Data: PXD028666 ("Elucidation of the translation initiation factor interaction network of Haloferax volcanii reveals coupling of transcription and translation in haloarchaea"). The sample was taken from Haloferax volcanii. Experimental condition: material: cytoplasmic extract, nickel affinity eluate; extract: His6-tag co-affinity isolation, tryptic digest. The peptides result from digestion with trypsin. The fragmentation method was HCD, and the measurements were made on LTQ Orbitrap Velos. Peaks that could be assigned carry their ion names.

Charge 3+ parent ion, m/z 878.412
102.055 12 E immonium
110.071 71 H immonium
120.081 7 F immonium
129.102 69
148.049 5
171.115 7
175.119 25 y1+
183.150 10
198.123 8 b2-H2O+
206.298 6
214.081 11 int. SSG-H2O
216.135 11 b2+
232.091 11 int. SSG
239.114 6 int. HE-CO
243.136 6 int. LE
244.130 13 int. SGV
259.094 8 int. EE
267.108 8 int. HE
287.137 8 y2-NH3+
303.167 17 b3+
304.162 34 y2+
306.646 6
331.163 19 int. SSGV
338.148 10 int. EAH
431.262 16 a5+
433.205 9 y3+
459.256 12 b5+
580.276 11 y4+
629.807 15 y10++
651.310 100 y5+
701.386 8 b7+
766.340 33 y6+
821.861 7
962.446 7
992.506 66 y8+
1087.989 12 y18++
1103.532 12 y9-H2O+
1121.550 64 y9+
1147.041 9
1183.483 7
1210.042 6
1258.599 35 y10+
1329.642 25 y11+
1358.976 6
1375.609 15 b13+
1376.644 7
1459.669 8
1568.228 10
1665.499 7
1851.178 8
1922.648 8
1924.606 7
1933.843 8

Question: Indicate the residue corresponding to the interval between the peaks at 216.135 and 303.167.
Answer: The separation is 87.032, consistent with serine (S) at residue mass 87.032.

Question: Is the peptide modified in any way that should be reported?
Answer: The answer is no.

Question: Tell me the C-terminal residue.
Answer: Arginine, symbol R.

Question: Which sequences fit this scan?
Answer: KSSGVLETDEEEAHELLDAFEER (prob. 99%)

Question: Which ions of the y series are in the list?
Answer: y1, y2, y3, y4, y5, y6, y8, y9, y10, y11 and y18.